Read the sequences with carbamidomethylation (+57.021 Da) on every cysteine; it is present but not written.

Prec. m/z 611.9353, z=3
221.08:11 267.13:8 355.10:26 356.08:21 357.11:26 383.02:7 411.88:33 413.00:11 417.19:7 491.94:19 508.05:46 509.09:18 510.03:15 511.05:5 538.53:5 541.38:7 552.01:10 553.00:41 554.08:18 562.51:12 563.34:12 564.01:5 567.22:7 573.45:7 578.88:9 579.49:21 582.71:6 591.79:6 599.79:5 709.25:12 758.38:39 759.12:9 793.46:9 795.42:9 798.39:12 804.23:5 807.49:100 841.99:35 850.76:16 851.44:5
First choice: LIEEVSHSSGS[Phospho]PNPVSD, high, 90%
Residues the ladder does not order: E3-S9, S11-N13, P14-V15
Labelled peaks: 221.08 y2+; 417.19 y4+; 795.42 y7+; 804.23 y15++; 491.94 b9++; 807.49 b15++; 850.76 b16++; 573.45 y11-H2O++; 798.39 b15-H2O++; 841.99 b16-H2O++; 709.25 b13++ or b14-H3PO4++; 579.49 parent-H3PO4+++

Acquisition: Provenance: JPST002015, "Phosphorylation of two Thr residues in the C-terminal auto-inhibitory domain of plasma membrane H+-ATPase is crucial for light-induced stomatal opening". This sample is of Arabidopsis thaliana origin. Conditions of this sample: material: guard cell protoplasts; extract: phosphopeptides (HAMMOC enrichment). Digestion was done with trypsin. For these measurements the instrument was LTQ Orbitrap. Fragments were measured at unit resolution, so match them within 0.5 m/z.